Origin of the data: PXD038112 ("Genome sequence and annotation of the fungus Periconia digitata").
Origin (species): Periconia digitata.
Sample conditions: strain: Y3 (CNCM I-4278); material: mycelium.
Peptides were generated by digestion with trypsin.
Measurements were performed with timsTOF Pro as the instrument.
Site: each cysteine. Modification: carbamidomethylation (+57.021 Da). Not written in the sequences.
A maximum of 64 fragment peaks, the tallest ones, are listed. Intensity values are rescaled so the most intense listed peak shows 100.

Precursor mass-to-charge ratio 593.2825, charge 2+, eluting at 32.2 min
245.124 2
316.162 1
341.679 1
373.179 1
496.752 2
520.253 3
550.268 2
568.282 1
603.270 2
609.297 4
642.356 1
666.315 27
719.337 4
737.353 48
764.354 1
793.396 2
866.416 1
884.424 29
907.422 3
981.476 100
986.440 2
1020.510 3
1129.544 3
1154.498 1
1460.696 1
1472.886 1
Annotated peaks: 609.30 -> y5 | 666.32 -> y6 +G | 737.35 -> y7 +A | 884.42 -> y8 +F | 981.48 -> y9 +P | 520.25 -> b5 | 719.34 -> y7-H2O | 866.42 -> y8-H2O | 316.16 -> int. PFA
Rank 1: GFPFAGTEFGR
Estimated confidence: 99%
Mass error: -9.3 ppm; Bonds covered: 5 of 10; Protein match: WSC domain-containing protein (PDIGIT_LOCUS8431, A0A9W4UI75); Residues: 41-51; Species: Periconia digitata; Stretches of unproven order: G1-F2, T7-R11